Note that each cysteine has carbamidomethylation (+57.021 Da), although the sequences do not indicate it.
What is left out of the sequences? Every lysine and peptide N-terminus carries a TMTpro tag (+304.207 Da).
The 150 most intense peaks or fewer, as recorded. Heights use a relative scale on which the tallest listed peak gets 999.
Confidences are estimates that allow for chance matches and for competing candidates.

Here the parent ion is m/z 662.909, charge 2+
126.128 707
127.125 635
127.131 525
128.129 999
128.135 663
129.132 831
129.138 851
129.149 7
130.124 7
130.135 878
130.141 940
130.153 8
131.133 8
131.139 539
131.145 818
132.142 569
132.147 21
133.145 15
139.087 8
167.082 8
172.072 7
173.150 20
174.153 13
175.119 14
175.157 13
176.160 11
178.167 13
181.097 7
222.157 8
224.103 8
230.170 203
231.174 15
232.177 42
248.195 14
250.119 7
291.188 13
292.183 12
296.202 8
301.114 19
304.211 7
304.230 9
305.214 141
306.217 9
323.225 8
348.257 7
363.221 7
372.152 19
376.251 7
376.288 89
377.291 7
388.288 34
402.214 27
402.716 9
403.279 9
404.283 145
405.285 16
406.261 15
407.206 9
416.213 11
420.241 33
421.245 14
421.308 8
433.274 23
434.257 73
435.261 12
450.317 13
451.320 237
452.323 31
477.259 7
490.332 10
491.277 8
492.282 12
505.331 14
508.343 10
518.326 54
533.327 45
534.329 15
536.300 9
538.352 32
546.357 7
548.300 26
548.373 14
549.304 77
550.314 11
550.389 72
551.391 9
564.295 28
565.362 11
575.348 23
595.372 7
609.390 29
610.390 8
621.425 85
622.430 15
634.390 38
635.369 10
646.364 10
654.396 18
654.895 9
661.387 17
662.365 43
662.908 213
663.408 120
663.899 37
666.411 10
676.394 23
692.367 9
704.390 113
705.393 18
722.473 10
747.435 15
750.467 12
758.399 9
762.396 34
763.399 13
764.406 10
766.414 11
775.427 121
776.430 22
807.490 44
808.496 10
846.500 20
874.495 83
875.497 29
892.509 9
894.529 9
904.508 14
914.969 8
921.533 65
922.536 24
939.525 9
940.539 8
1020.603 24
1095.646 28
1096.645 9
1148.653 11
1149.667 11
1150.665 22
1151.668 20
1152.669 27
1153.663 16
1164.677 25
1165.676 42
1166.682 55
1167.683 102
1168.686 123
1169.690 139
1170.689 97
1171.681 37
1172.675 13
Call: VNGEAVK
Match probability: 0.99
PTMs: only the fixed ones
Measured neutral mass: 1323.803 Da
Residues the ladder does not order: none
Explained peaks:
| m/z | ion |
|---|---|
| 128.129 | reporter ion |
| 130.141 | reporter ion |
| 130.135 | reporter ion |
| 129.138 | reporter ion |
| 129.132 | reporter ion |
| 131.145 | reporter ion |
| 126.128 | reporter ion |
| 128.135 | reporter ion |
| 127.125 | reporter ion |
| 132.142 | reporter ion |
| 131.139 | reporter ion |
| 127.131 | reporter ion |
| 451.320 | y1 |
| 662.908 | prec++ |
| 404.283 | b1 |
| 305.214 | whole tag |
| 775.427 | b5 |
| 663.408 | prec++ isotope |
| 704.390 | b4 |
| 376.288 | a1 |
| 621.425 | y3 |
| 874.495 | b6 |
| 550.389 | y2 |
| 921.533 | y6 |
| 518.326 | b2 |
| 807.490 | y5 |
| 452.323 | y1 isotope |
| 875.497 | b6 isotope |
| 922.536 | y6 isotope |
| 676.394 | a4 |
| 575.348 | b3 |
| 776.430 | b5 isotope |
| 132.147 | reporter ion |
| 846.500 | a6 |
| 301.114 | internal NGE |
| 372.152 | internal NGEA |
| 654.396 | prec-NH3++ |
| 705.393 | b4 isotope |
| 405.285 | b1 isotope |
| 747.435 | a5 |
| 622.430 | y3 isotope |
| 133.145 | reporter ion |
| 904.508 | y6-NH3 |
| 750.467 | y4 |
| 808.496 | y5 isotope |
| 490.332 | a2 |
| 306.217 | whole tag isotope |
| 758.399 | b5-NH3 |
| 654.895 | prec-NH3++ isotope |
| 551.391 | y2 isotope |
| 131.133 | reporter ion |
| 377.291 | a1 isotope |

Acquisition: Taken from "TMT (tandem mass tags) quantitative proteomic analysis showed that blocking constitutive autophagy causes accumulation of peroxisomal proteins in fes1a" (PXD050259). Organism of origin: Arabidopsis thaliana. Experimental condition: material: seedlings; medium: MS solid medium. Peptides were generated by digestion with trypsin. Instrument = Q Exactive HF; fragmentation = HCD.